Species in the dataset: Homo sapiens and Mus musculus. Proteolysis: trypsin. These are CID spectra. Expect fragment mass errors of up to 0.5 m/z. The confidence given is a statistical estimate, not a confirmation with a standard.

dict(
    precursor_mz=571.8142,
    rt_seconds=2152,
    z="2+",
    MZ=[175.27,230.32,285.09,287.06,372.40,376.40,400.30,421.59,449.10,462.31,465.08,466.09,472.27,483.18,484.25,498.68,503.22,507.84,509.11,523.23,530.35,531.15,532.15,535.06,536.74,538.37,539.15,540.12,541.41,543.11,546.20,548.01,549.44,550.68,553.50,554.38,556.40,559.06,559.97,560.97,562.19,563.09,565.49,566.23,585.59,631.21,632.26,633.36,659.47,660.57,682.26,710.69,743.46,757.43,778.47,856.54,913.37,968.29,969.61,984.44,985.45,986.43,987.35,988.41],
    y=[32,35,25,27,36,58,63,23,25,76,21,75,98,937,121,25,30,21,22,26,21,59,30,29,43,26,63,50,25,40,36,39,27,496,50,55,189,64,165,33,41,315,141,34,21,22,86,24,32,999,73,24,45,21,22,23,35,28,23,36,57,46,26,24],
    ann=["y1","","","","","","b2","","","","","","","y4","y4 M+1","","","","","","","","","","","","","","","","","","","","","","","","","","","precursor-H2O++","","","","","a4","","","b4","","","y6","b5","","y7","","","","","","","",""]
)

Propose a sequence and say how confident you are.
1. (tmt)-GIMEPPNR	firm